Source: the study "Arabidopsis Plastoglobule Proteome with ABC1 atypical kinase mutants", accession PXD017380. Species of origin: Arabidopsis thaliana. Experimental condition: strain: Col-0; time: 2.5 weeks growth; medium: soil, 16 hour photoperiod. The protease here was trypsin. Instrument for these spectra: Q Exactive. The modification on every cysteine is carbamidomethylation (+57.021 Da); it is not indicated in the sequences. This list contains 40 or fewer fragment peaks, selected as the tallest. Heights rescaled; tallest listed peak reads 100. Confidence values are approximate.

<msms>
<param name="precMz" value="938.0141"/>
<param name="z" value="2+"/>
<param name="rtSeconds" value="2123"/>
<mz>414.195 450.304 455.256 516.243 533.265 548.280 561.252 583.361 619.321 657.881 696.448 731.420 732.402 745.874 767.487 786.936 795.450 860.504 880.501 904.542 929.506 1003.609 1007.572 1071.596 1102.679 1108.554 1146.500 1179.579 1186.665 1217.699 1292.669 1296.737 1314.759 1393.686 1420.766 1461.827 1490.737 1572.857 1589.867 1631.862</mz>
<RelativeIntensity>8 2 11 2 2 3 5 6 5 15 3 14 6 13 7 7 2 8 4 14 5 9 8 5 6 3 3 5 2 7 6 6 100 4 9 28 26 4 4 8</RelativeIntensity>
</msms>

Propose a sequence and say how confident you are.
DGIQFPDVVHALKPNPK, probability 99%

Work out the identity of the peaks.
ion	m/z
y(4)	455.26
y(5)	583.36
y(6)	696.45
y(7)	767.49
y(8)	904.54
y(9)	1003.61
y(10)	1102.68
y(11)	1217.70
y(12)	1314.76
y(12)^2+	657.88
y(13)	1461.83
y(13)^2+	731.42
y(14)	1589.87
y(14)^2+	795.45
y(16)^2+	880.50
b(4)	414.20
b(10)	1108.55
b(11)	1179.58
b(12)	1292.67
b(13)	1420.77
b(15)	1631.86
y(12)-H2O	1296.74
y(14)-NH3	1572.86
y(14)-NH3^2+	786.94
precursor-NH3^2+	929.51
internal-PDVVHA	619.32